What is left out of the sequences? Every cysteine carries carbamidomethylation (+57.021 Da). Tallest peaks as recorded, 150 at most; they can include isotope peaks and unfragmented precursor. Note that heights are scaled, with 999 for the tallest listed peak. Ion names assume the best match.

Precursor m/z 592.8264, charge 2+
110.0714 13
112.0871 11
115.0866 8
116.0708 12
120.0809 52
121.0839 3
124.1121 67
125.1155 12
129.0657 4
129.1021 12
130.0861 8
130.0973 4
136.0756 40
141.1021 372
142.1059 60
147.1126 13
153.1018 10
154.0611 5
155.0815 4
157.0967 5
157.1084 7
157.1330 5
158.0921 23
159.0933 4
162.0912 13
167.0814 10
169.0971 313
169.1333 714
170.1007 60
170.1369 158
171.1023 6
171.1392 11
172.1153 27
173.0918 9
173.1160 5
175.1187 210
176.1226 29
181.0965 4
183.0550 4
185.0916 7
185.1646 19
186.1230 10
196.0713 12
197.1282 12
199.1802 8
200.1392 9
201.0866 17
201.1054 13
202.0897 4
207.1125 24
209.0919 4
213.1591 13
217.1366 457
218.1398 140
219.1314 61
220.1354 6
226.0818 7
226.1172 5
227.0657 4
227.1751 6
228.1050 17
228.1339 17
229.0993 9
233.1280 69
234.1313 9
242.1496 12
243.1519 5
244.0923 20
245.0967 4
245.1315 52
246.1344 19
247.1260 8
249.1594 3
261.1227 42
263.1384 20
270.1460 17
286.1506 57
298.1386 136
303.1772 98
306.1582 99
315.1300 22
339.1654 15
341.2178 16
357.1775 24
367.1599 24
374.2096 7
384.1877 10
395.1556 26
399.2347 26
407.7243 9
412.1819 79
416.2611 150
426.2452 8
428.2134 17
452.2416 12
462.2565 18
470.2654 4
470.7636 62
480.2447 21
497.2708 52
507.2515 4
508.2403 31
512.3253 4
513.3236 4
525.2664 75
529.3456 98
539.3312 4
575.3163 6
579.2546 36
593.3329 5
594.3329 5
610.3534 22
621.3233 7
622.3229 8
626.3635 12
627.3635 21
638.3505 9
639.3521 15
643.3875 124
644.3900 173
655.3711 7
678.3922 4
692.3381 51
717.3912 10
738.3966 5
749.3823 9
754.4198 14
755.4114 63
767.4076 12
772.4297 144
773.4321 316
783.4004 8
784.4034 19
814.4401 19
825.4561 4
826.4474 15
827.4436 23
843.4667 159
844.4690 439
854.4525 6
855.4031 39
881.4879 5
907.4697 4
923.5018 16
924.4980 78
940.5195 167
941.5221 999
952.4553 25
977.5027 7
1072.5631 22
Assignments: a2 (217.1366); y1 (175.1187); y8 (940.5195); y7 (843.4667); y3 (416.2611); y6 (772.4297); a2 iso1 (218.1398); internal PAE (298.1386); y5 (643.3875); y4 (529.3456); y2 (303.1772); internal PAEN (412.1819); internal PAENL (525.2664); y8^2 (470.7636); y2-NH3 (286.1506); b2 (245.1315); y1 iso1 (176.1226); y3-NH3 (399.2347); internal ENL (357.1775); y1-NH3 (158.0921); internal AEN (315.1300); b2 iso1 (246.1344); internal AENL (428.2134); y8-NH3 (923.5018); internal NLL (341.2178); internal ENL-H2O (339.1654); y7-NH3 (826.4474); y6-H2O (754.4198); y5-NH3 (626.3635); immonium R-NH3 (112.0871); internal PAENLL (638.3505); y1-H2O (157.1084); y7-H2O (825.4561); y1-NH3 iso1 (159.0933)
Potential peptides:
- IMPAENLLQR [firm, 99%]
Theoretical neutral mass: 1183.6383 Da
Precursor mass error: -0.1 ppm
Share of listed intensity explained: 32%
Bond coverage: 8 of 9

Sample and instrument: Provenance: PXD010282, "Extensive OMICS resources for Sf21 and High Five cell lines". The study covers Spodoptera frugiperda and Trichoplusia ni. Conditions of this sample: strain: Sf21; material: cells; extract: tryptic peptides, high pH reversed-phase prefractionated; method: MaxQuant Andromeda peak list, HCD FTMS. Proteolysis was carried out with trypsin. The peak lists were processed by MaxQuant, which moves fragments of known charge to their 1+ m/z.